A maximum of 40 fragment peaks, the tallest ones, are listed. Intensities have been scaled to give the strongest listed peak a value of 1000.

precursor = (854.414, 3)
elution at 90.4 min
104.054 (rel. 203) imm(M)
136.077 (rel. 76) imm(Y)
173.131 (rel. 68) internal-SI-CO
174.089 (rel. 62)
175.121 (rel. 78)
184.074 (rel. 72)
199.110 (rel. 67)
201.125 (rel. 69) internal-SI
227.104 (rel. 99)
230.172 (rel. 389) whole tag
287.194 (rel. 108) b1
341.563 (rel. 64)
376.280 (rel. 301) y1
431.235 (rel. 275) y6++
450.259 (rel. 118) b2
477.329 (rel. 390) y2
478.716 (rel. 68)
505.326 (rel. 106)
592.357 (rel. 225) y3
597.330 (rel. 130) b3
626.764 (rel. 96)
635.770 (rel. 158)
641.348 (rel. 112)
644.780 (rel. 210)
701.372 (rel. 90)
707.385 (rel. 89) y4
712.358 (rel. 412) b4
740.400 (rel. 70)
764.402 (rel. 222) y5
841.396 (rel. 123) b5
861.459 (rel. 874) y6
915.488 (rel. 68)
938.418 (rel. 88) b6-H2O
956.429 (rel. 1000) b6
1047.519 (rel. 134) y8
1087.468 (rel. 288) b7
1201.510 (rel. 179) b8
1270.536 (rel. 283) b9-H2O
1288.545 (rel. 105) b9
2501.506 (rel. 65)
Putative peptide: [+229.1629]-GYFDEDMNSILADPGDDTK[+229.1629] (99%)
Mods: a TMT 6/10/11-plex tag on the N-terminus and a TMT 6/10/11-plex tag on K19 | Formula: C105[13C]8H171N23[15N]2O40S | Calculated monoisotopic mass: 2560.2045 Da | Share of listed intensity explained: 81% | Bonds covered: 16 of 18 | From protein: Epiplakin (Eppk1, Q8R0W0) | Precursor neutral mass: 2560.220 Da

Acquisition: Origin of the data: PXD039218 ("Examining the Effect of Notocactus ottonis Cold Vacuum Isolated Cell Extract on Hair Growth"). Sample conditions: organism: Mus musculus; material: skin; treatment: vehicle (propylene glycol, ethanol, water); time: 1 week; fraction: 4. The digesting enzyme was trypsin. Fragment spectra were generated by HCD and measured on Q Exactive.